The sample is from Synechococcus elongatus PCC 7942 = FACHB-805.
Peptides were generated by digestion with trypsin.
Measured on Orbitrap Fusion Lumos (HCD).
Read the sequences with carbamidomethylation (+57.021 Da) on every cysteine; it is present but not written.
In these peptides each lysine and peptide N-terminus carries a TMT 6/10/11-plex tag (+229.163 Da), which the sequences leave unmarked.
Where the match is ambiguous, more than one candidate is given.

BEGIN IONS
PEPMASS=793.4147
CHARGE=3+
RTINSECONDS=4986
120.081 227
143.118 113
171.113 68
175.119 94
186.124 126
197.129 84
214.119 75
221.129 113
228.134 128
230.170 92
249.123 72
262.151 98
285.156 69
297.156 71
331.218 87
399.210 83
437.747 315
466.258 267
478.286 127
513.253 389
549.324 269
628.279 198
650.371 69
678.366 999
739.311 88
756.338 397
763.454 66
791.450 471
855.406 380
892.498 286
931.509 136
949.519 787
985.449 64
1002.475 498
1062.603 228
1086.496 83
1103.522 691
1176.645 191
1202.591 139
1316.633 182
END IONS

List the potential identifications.
TFAELTGLNVTFVQDNHSR - 0.99

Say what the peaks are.
175.119 (y1) | 262.151 (y2) | 399.210 (y3) | 513.253 (y4) | 628.279 (y5) | 756.338 (y6) | 855.406 (y7) | 1002.475 (y8) | 1103.522 (y9) | 1202.591 (y10) | 1316.633 (y11) | 331.218 (b1) | 478.286 (b2) | 549.324 (b3) | 678.366 (b4) | 791.450 (b5) | 892.498 (b6) | 949.519 (b7) | 1062.603 (b8) | 1176.645 (b9) | 739.311 (y6-NH3) | 985.449 (y8-NH3) | 1086.496 (y9-NH3) | 931.509 (b7-H2O) | 650.371 (a4) | 763.454 (a5) | 143.118 (int(GL-CO)) | 171.113 (int(GL)) | 186.124 (int(NV-CO)) | 214.119 (int(NV)) | 221.129 (int(TF-CO)) | 228.134 (int(LN)) | 249.123 (int(TF)) | 285.156 (int(GLN)) | 120.081 (imm(F)) | 230.170 (intact tag)